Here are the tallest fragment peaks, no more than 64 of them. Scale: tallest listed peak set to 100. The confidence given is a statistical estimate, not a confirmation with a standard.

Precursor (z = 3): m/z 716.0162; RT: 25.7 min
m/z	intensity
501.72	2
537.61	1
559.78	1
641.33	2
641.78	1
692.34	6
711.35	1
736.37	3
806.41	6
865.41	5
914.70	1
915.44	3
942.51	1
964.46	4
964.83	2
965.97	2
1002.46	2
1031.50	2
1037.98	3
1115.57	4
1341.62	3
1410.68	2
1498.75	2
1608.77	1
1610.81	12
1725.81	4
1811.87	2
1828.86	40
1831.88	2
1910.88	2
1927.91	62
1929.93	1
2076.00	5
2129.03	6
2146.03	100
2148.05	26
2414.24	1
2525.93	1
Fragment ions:
y6 736.37
y7 +E 865.41
y8 +H 1002.46
y9 +I 1115.57
y13 1610.81
y15 +CD 1828.86
y16 +V 1927.91
y16++ 964.46
y17++ +F 1037.98
y17+++ 692.34
b9 1031.50
b11++ +IH 641.33
b12 +E 1410.68
y15-NH3 1811.87
y16-NH3 1910.88
prec 2146.03
Candidate sequences:
1) AFVCDIRPEIHENYRING (90%)
Modifications: none; Chemical formula: C94H144N28O28S; Mass error: -7.3 ppm; Intensity explained: 77%; Cleavages seen: 8 of 17; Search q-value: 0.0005; From protein: V-type proton ATPase subunit G 1 (Atp6v1g1, Q9CR51); Observed mass: 2145.027 Da; Residues the ladder does not order: C4-D5, I6-E9, N13-G18

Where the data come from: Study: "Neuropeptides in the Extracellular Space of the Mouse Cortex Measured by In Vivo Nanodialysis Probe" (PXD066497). Derived from Mus musculus. No enzymatic digestion preceded the measurement of these peptides. Analysis was carried out on timsTOF Pro.